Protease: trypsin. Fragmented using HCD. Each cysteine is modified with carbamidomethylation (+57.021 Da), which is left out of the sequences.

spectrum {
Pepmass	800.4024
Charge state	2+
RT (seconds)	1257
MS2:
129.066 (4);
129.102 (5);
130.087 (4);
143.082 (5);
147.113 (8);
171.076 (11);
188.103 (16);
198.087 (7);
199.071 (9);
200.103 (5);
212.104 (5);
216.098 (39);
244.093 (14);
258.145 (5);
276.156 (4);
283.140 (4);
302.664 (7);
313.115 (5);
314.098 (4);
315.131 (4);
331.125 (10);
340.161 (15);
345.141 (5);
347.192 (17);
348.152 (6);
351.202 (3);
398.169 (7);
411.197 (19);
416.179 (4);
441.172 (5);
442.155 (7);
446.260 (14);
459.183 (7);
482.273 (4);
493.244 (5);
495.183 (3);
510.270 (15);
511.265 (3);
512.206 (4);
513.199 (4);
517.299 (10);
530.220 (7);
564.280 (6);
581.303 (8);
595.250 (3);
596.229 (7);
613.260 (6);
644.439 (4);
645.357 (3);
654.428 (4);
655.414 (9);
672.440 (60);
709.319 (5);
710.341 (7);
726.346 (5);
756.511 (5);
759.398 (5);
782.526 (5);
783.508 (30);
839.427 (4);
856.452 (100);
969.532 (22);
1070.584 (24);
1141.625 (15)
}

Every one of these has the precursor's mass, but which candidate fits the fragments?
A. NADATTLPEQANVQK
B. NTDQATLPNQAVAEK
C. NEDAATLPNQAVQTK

NTDQATLPNQAVAEK, candidate B. Compare the matched b and y ions: 1 for A, 15 for B and 2 for C.

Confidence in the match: 0.99
Marked peaks: {"129.102": "y1-H2O", "130.087": "y1-NH3", "147.113": "y1", "188.103": "a2", "198.087": "b2-H2O", "199.071": "b2-NH3", "200.103": "internal-QA", "212.104": "internal-PN", "216.098": "b2", "244.093": "internal-DQ", "258.145": "y2-H2O", "276.156": "y2", "313.115": "b3-H2O", "314.098": "b3-NH3", "315.131": "internal-DQA", "331.125": "b3", "340.161": "internal-PNQ", "345.141": "internal-TDQ", "347.192": "y3", "411.197": "internal-PNQA", "416.179": "internal-TDQA", "441.172": "b4-H2O", "442.155": "b4-NH3", "446.260": "y4", "459.183": "b4", "510.270": "internal-PNQAV", "512.206": "b5-H2O", "513.199": "b5-NH3", "517.299": "y5", "530.220": "b5", "581.303": "internal-PNQAVA", "613.260": "b6-H2O", "645.357": "y6", "726.346": "b7-H2O", "759.398": "y7", "839.427": "y8-NH3", "856.452": "y8", "969.532": "y9", "1070.584": "y10", "1141.625": "y11"}